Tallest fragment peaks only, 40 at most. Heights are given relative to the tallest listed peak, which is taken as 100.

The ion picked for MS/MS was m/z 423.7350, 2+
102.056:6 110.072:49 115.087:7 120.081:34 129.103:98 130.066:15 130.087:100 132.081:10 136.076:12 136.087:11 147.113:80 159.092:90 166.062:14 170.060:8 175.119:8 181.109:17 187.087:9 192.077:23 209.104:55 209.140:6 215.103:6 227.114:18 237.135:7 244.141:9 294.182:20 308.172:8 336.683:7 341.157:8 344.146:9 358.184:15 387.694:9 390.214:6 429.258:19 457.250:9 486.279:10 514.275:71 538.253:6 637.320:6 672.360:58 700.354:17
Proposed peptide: SRNVGWK
Confidence: 95%
Could also be: nothing close
Molecular formula: C37H59N13O10
Monoisotopic mass: 845.4508 Da
Error: +5.5 ppm
Matched intensity: 63%
Backbone bonds with an ion: 5 of 6
Species: Equus caballus
Annotated peaks: 129.10 [y1-H2O] | 130.09 [y1-NH3] | 147.11 [y1] | 159.09 [immonium W] | 227.11 [b2-NH3] | 244.14 [b2] | 341.16 [b3-NH3] | 358.18 [b3] | 390.21 [y3] | 429.26 [a4] | 457.25 [b4] | 486.28 [a5] | 514.28 [b5] | 672.36 [a6] | 700.35 [b6]

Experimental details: Sample origin: Equus caballus. Conditions of this sample: material: synovial fluid; extract: ProteoMiner depleted. The digestion used trypsin. These spectra were measured on Q Exactive.